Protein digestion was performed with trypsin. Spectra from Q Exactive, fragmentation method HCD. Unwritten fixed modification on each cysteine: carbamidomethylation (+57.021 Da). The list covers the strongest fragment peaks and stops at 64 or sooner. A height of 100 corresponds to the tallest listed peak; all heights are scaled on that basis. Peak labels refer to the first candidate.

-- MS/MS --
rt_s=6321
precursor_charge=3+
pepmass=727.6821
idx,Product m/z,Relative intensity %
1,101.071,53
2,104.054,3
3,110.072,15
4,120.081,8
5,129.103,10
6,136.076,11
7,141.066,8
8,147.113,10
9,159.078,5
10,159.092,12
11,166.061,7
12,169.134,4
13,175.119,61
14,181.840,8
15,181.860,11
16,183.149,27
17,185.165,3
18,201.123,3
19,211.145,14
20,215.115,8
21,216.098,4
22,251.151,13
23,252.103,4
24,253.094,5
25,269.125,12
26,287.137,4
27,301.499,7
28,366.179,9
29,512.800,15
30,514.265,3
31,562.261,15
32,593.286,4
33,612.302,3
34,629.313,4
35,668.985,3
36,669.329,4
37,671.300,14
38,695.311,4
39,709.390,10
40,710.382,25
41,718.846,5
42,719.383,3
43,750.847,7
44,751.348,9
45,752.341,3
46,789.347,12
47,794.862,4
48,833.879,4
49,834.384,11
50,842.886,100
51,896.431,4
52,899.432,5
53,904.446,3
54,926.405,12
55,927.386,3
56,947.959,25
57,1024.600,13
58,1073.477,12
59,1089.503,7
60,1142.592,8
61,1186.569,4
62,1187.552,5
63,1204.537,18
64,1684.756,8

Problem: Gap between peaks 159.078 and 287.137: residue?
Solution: Observed 128.059, residue mass 128.059, matched to glutamine (Q).

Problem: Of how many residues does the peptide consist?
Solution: Number of residues: 19.

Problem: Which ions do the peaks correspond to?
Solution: 101.07 (immonium Q), 110.07 (immonium H), 120.08 (immonium F), 136.08 (immonium Y), 141.07 (b2-H2O), 159.08 (b2), 175.12 (y1), 183.15 (internal PI-CO), 211.15 (internal PI), 216.10 (internal SQ), 269.13 (b3-H2O), 287.14 (b3), 366.18 (b4-H2O), 612.30 (internal PSGQEI), 629.31 (y5), 750.85 (y12++), 751.35 (y12++ isotope), 789.35 (y6), 833.88 (y14-H2O++), 834.38 (y14-NH3++), 842.89 (y14++), 899.43 (y15++), 926.41 (y7), 947.96 (y16++), 1073.48 (y8), 1186.57 (y9), 1684.76 (y14)

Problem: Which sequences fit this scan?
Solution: ASQPIPSGQEIFHCYGPHR (very high)

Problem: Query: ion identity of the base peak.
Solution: m/z 842.886 corresponds to y14++, i.e. the last 14 residues (PSGQEIFHCYGPHR), charge 2+.

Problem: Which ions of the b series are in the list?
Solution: b2 and b3.

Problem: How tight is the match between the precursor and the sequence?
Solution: The m/z calculates to 727.6813, so the error is +1.1 ppm.

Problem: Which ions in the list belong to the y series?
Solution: y1, y5, y6, y7, y8, y9, y12, y14, y15 and y16.